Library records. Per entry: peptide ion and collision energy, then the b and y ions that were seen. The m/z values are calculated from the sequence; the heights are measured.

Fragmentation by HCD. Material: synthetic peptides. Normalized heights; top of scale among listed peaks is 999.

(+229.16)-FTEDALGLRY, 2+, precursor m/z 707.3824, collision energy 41
m=1076.583 h=80 [b8]
m=1037.526 h=130 [y9]
m=963.498 h=350 [b7]
m=936.479 h=50 [y8]
m=906.477 h=170 [b6]
m=807.436 h=120 [y7]
m=793.393 h=609 [b5]
m=722.356 h=999 [b4]
m=692.409 h=679 [y6]
m=621.372 h=50 [y5]
m=616.845 h=40 [b9 2+]
m=607.329 h=160 [b3]
m=508.288 h=50 [y4]
m=478.286 h=90 [b2]
m=451.266 h=30 [y3]
m=377.239 h=210 [b1]
m=338.182 h=60 [y2]
m=311.190 h=10 [y5 2+]
m=182.081 h=20 [y1]

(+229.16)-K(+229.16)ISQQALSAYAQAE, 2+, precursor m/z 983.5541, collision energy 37
m=1548.915 h=14 [b10]
m=1385.852 h=42 [b9]
m=1314.815 h=83 [b8]
m=1227.782 h=97 [b7]
m=1114.698 h=153 [b6]
m=1043.661 h=153 [b5]
m=915.603 h=111 [b4]
m=874.509 h=14 [b12 2+]
m=810.480 h=69 [b11 2+]
m=787.544 h=55 [b3]
m=774.961 h=139 [b10 2+]
m=700.512 h=97 [b2]
m=693.429 h=444 [b9 2+]
m=657.911 h=999 [b8 2+]
m=614.395 h=916 [b7 2+]
m=587.428 h=250 [b1]
m=347.156 h=28 [y3]
m=219.098 h=55 [y2]
m=148.060 h=125 [y1]

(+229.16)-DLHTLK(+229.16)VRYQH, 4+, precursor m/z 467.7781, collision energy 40
m=705.912 h=20 [y9 2+]
m=702.368 h=30 [y5]
m=637.383 h=210 [y8 2+]
m=595.340 h=70 [b3]
m=586.859 h=110 [y7 2+]
m=583.869 h=20 [b6 2+]
m=571.679 h=80 [b10 3+]
m=530.317 h=80 [y6 2+]
m=528.992 h=30 [b9 3+]
m=508.638 h=30 [y10 3+]
m=474.638 h=50 [b8 3+]
m=470.944 h=20 [y9 3+]
m=458.281 h=500 [b2]
m=425.257 h=40 [y8 3+]
m=389.581 h=30 [b6 3+]
m=348.698 h=70 [b4 2+]
m=345.197 h=999 [b1]
m=298.174 h=140 [b3 2+]
m=156.077 h=779 [y1]

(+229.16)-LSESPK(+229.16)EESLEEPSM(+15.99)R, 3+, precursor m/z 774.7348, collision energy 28
m=1093.483 h=50 [y9]
m=1074.543 h=60 [b15 2+]
m=1001.025 h=80 [b14 2+]
m=990.475 h=110 [y15 2+]
m=964.440 h=40 [y8]
m=908.983 h=999 [b12 2+]
m=882.438 h=100 [y13 2+]
m=844.461 h=470 [b11 2+]
m=838.922 h=120 [y12 2+]
m=779.940 h=190 [b10 2+]
m=743.414 h=110 [b5]
m=723.398 h=110 [b9 2+]
m=679.882 h=250 [b8 2+]
m=646.361 h=60 [b4]
m=635.282 h=130 [y5]
m=615.361 h=200 [b7 2+]
m=559.329 h=150 [b3]
m=550.839 h=100 [b6 2+]
m=506.239 h=370 [y4]
m=343.254 h=120 [b1]
m=175.119 h=130 [y1]

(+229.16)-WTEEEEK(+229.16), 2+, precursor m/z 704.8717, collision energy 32
m=1033.468 h=290 [b6]
m=993.494 h=999 [y6]
m=904.425 h=330 [b5]
m=892.446 h=280 [y5]
m=775.382 h=270 [b4]
m=763.404 h=380 [y4]
m=646.340 h=300 [b3]
m=634.361 h=290 [y3]
m=517.297 h=250 [b2]
m=505.318 h=350 [y2]
m=416.250 h=609 [b1]
m=376.276 h=569 [y1]